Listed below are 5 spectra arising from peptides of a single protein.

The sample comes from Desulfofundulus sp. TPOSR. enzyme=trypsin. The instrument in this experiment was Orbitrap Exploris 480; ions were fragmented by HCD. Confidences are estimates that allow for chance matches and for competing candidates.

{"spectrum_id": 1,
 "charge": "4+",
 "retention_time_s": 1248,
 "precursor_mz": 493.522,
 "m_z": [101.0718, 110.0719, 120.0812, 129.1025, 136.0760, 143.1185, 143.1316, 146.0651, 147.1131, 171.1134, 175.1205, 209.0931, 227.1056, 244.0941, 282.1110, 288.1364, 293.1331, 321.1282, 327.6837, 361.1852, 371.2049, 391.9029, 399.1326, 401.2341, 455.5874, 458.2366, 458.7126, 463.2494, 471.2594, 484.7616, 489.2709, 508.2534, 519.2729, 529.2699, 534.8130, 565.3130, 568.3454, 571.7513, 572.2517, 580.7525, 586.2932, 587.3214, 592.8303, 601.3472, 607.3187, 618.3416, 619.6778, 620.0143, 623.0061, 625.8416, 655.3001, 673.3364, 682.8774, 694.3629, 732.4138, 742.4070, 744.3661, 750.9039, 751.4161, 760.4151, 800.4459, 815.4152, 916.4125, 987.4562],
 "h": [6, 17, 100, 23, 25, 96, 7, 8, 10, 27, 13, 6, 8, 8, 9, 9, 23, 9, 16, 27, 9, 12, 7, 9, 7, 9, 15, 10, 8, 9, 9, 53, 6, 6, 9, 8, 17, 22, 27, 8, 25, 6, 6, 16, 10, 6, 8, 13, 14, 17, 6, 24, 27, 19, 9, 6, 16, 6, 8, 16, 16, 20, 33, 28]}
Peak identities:
175.1205 → y1 +R
361.1852 → y3 +GE
508.2534 → y4 +F
607.3187 → y5 +V
625.8416 → y10^2
694.3629 → y11^2 +H
463.2494 → y11^3
750.9039 → y12^2 +L
800.4459 → y13^2 +V
619.6778 → y15^3 +KE
471.2594 → b4
601.3472 → b10^2
401.2341 → b10^3
682.8774 → b11^2 +Y
455.5874 → b11^3
732.4138 → b12^2 +V
742.4070 → y12-17^2
592.8303 → b10-17^2
489.2709 → p-17^4
110.0719 → Imm-H
120.0812 → Imm-F
136.0760 → Imm-Y
620.0143 → y15^3 M+1
Proposed sequence: NKEVLHNRPIYVFGER, 98%

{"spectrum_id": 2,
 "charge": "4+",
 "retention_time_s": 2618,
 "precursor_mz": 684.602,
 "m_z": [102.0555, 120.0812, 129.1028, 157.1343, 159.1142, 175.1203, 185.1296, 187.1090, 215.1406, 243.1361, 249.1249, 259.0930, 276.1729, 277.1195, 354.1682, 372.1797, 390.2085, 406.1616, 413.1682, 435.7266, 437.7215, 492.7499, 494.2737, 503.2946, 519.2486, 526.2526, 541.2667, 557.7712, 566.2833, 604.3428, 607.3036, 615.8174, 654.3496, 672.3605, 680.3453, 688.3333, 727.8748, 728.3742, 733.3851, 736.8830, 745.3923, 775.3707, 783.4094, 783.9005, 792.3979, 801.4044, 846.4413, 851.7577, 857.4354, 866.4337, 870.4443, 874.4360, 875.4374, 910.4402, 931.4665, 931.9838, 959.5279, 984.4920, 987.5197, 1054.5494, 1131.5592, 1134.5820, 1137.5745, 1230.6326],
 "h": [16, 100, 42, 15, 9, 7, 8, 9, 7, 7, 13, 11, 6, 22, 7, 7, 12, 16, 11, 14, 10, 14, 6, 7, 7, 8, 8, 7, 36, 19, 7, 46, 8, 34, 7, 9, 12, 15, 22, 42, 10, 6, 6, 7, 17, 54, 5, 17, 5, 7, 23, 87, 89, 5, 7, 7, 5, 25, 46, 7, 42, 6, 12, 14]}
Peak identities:
175.1203 → y1 +R
390.2085 → y3 +SQ
503.2946 → y4 +L
604.3428 → y5 +T
733.3851 → y6 +E
870.4443 → y7 +H
435.7266 → y7^2
984.4920 → y8 +N
492.7499 → y8^2
1131.5592 → y9 +F
566.2833 → y9^2
1230.6326 → y10 +V
615.8174 → y10^2
672.3605 → y11^2 +L
736.8830 → y12^2 +E
801.4044 → y13^2 +E
1137.5745 → y19^2
187.1090 → b2 +VS
745.3923 → b7
874.4360 → b8 +E
437.7215 → b8^2
987.5197 → b9 +I
1134.5820 → b10 +F
557.7712 → y9-17^2
607.3036 → y10-17^2
727.8748 → y12-18^2
792.3979 → y13-18^2
866.4337 → y14-17^2
688.3333 → b12-17^2
159.1142 → a2
846.4413 → a8
959.5279 → a9
680.3453 → p-17^4
215.1406 → int TL
243.1361 → int EI
249.1249 → int FE-28
259.0930 → int EE
276.1729 → int FK
277.1195 → int FE
354.1682 → int EEL-18
372.1797 → int EEL
406.1616 → int FEE
413.1682 → int PDAE
519.2486 → int EIFE
526.2526 → int PDAEI
102.0555 → Imm-E
120.0812 → Imm-F
728.3742 → y12-18^2 M+1
875.4374 → b8 M+1
Proposed sequence: VSFKPDAEIFEELVFNHETLSQR, 99%

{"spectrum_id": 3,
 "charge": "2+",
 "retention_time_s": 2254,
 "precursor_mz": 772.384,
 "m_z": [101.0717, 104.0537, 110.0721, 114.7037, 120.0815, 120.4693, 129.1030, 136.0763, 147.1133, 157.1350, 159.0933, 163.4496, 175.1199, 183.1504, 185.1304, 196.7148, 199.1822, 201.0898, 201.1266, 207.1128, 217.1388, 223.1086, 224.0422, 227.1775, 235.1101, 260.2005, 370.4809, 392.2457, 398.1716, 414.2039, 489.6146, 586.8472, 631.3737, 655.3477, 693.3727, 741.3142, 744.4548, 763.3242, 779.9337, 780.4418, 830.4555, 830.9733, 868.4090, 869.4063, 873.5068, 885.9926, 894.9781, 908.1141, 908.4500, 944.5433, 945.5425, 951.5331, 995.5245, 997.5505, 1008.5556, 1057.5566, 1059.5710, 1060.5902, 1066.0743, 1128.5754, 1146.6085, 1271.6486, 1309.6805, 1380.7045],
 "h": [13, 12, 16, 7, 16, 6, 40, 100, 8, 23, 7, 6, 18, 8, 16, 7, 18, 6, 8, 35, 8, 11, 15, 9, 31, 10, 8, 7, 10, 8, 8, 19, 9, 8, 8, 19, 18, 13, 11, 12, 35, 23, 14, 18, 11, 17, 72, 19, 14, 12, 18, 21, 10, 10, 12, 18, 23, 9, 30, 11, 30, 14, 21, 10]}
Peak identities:
147.1133 → y1 +K
260.2005 → y2 +L
631.3737 → y5 +EEI
744.4548 → y6 +L
873.5068 → y7 +E
944.5433 → y8 +A
1059.5710 → y9 +D
1146.6085 → y10 +S
1309.6805 → y11 +Y
655.3477 → y11^2
1380.7045 → y12 +A
235.1101 → b2 +YA
398.1716 → b3 +Y
129.1030 → y1-18
207.1128 → a2
136.0763 → Imm-Y
Proposed sequence: YAYSDAELEEILK, 99%

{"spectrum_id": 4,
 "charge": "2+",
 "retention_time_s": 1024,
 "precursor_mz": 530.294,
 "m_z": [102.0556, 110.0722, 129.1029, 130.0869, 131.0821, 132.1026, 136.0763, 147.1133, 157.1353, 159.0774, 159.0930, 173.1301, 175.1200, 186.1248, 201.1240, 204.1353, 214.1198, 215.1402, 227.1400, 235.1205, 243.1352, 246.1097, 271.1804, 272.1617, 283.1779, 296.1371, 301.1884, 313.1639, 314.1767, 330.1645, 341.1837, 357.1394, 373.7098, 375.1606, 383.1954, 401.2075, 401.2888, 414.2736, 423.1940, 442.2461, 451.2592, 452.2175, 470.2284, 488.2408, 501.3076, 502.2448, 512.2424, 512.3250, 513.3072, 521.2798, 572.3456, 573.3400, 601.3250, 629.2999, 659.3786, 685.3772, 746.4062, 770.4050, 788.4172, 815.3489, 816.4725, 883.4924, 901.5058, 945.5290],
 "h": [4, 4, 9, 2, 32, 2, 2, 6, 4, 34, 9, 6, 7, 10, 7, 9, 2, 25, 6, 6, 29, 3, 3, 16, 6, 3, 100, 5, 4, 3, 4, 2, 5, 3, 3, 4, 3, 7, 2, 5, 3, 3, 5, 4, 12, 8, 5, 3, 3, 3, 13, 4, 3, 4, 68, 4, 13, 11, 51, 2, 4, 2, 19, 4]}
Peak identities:
147.1133 → y1 +K
204.1353 → y2 +G
301.1884 → y3 +P
414.2736 → y4 +L
501.3076 → y5 +S
572.3456 → y6 +A
659.3786 → y7 +S
788.4172 → y8 +E
901.5058 → y9 +L
451.2592 → y9^2
159.0774 → b2 +SA
272.1617 → b3 +L
401.2075 → b4 +E
488.2408 → b5 +S
129.1029 → y1-18
130.0869 → y1-17
186.1248 → y2-18
283.1779 → y3-18
770.4050 → y8-18
883.4924 → y9-18
442.2461 → y9-18^2
383.1954 → b4-18
470.2284 → b5-18
131.0821 → a2
521.2798 → p-18^2
173.1301 → int SL-28
201.1240 → int SL
215.1402 → int LE-28
243.1352 → int LE
246.1097 → int SAS
102.0556 → Imm-E
Proposed sequence: SALESASLPGK, 90%

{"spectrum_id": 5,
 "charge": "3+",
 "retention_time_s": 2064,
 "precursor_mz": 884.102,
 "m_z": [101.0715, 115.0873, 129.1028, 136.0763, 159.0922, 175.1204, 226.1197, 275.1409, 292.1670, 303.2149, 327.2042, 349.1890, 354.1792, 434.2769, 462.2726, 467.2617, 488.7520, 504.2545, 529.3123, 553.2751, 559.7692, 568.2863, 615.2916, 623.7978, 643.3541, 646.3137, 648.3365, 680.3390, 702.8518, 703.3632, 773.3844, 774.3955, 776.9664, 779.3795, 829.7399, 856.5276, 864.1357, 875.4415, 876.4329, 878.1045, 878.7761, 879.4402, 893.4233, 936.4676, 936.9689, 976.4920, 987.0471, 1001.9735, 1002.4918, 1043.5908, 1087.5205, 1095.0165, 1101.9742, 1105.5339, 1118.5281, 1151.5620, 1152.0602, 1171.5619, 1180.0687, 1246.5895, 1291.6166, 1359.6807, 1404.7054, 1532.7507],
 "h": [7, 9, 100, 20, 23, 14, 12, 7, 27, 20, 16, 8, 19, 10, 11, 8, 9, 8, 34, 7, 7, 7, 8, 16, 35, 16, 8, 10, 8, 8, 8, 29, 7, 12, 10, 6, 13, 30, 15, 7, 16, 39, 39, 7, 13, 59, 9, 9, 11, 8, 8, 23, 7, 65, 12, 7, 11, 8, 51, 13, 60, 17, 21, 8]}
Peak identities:
175.1204 → y1 +R
303.2149 → y2 +K
529.3123 → y4 +PE
643.3541 → y5 +N
774.3955 → y6 +M
875.4415 → y7 +T
976.4920 → y8 +T
488.7520 → y8^2
1105.5339 → y9 +E
553.2751 → y9^2
1291.6166 → y10 +W
646.3137 → y10^2
1404.7054 → y11 +L
702.8518 → y11^2
1532.7507 → y12 +Q
879.4402 → y14^2 +PQ
936.4676 → y15^2 +N
1001.9735 → y16^2 +M
1095.0165 → y18^2 +GE
1151.5620 → y19^2 +L
1180.0687 → y20^2 +G
292.1670 → b2 +YK
349.1890 → b3 +G
462.2726 → b4 +L
648.3365 → b6 +GE
779.3795 → b7 +M
893.4233 → b8 +N
1118.5281 → b10 +PQ
559.7692 → b10^2
1246.5895 → b11 +Q
623.7978 → b11^2
1359.6807 → b12 +L
680.3390 → b12^2
773.3844 → b13^2 +W
1087.5205 → y9-18
1171.5619 → y20-17^2
275.1409 → b2-17
615.2916 → b11-17^2
434.2769 → a4
878.1045 → p-18^3
226.1197 → int PQ
354.1792 → int PQQ
467.2617 → int PQQL
101.0715 → Imm-Q
136.0763 → Imm-Y
159.0922 → Imm-W
936.9689 → y15^2 M+1
1152.0602 → y19^2 M+1
Proposed sequence: YKGLGEMNPQQLWETTMNPEKR, 99%

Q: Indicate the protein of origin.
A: DNA gyrase subunit B (gyrB, A0A1M6D121, Desulfofundulus thermosubterraneus).

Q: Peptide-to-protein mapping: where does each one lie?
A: VSFKPDAEIFEELVFNHETLSQR (171-193), NKEVLHNRPIYVFGER (235-250), SALESASLPGK (399-409), YAYSDAELEEILK (547-559), YKGLGEMNPQQLWETTMNPEKR (571-592).

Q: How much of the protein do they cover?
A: In residues: 85 of 636, or 13%.